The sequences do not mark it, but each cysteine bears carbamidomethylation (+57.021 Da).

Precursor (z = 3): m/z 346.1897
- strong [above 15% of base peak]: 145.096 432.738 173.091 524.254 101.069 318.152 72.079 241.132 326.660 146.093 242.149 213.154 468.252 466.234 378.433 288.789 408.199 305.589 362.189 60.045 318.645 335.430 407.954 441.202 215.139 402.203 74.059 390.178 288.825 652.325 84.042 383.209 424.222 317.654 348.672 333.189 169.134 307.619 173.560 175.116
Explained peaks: 175.116 y1; 524.254 y4; 652.325 y5; 326.660 y5²⁺; 383.209 y6²⁺; 432.738 y7²⁺; 288.825 y7³⁺; 468.252 y8²⁺; 173.091 b2; 317.654 y5-H2O²⁺; 318.152 y5-NH3²⁺; 424.222 y7-NH3²⁺; 145.096 a2; 242.149 int. LQ; 72.079 imm V; 74.059 imm T; 101.069 imm Q
Best hit: TAVLQPHDR (0.99)
Molecular formula: C44H73N15O14 | Precursor error: +1.1 ppm | Explained intensity: 57% | Bond coverage: 6 of 8 | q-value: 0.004 | Protein: Serine hydroxymethyltransferase (L484_026837, W9RUJ2) | Position in protein: 115-123 | Specificity: one end was not made by the enzyme

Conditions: Biological source: Morus alba. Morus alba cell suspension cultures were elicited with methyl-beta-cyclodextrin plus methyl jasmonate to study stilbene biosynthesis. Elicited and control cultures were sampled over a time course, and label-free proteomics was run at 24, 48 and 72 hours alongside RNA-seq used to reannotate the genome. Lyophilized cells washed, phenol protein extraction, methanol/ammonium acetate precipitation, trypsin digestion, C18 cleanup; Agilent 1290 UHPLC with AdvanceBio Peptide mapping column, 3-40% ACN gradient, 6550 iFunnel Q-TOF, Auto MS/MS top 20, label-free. Sample details: material: suspension culture cells; extract: total protein, phenol extraction, tryptic digest; time: 24 h. Digestion was done with trypsin. Instrument and fragmentation method: 6550 iFunnel Q-TOF LC/MS, CID.